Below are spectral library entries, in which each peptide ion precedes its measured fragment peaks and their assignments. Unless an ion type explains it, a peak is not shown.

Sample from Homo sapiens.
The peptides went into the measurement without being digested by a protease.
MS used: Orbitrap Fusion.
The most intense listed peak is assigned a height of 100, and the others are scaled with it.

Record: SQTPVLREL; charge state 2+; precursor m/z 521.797
> (132.102,2) = y1
> (169.133,3) = internal PV-CO
> (197.128,3) = internal PV
> (199.070,3) = b2-NH3
> (216.097,18) = b2
> (243.133,1) = y2-H2O
> (300.118,1) = b3-NH3
> (317.145,5) = b3
> (400.220,2) = y3-NH3
> (405.250,2) = y7-H2O++
> (417.246,3) = y3
> (530.329,8) = y4
> (629.397,8) = y5
> (726.449,100) = y6
> (827.497,34) = y7
Certainty: confident, 99%

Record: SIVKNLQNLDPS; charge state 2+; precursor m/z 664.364
> (173.128,24) = a2
> (185.092,8) = y2-H2O
> (200.139,3) = internal NL-CO
> (201.123,11) = b2
> (203.102,100) = y2
> (213.087,4) = internal DP
> (228.134,5) = internal NL
> (228.170,7) = internal VK
> (300.118,4) = y3-H2O
> (300.192,4) = b3
> (318.130,9) = y3
> (343.160,3) = internal NLD
> (356.193,3) = internal NLQ
> (356.229,4) = internal KNL
> (428.285,2) = b4
> (455.299,4) = internal IVKN
> (471.218,4) = internal QNLD
> (524.318,4) = b5-H2O
> (542.330,10) = b5
> (638.389,3) = b6-NH3
> (655.414,12) = b6
> (765.463,3) = b7-H2O
> (783.477,10) = b7
> (880.487,6) = b8-NH3
> (897.521,7) = b8
> (1010.600,4) = b9
> (1108.598,13) = b10-NH3
> (1125.627,35) = b10
Certainty: confident, 99%

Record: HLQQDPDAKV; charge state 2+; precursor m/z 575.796
> (110.071,35) = H immonium
> (200.139,11) = internal AK
> (213.087,22) = internal DP
> (223.155,35) = a2
> (246.181,40) = y2
> (251.150,56) = b2
> (328.115,13) = internal DPD
> (361.198,34) = b3-H2O
> (379.210,22) = b3
> (412.219,20) = internal PDAK
> (529.299,45) = y5
> (622.294,100) = b5
> (834.376,34) = b7
> (905.412,30) = b8
Certainty: confident, 99%

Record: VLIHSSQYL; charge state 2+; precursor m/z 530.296
> (110.071,61) = H immonium
> (132.102,44) = y1
> (136.076,100) = Y immonium
> (185.165,55) = a2
> (213.160,20) = b2
> (295.165,18) = y2
> (435.307,12) = a4
> (440.192,19) = internal HSSQ
> (463.305,19) = b4
> (472.254,50) = y8-NH3++
> (550.338,16) = b5
> (619.361,16) = b6-H2O
> (716.340,18) = y6-H2O
> (747.415,34) = b7-H2O
> (765.430,33) = b7
> (847.440,20) = y7
> (928.498,33) = b8
Certainty: confident, 98%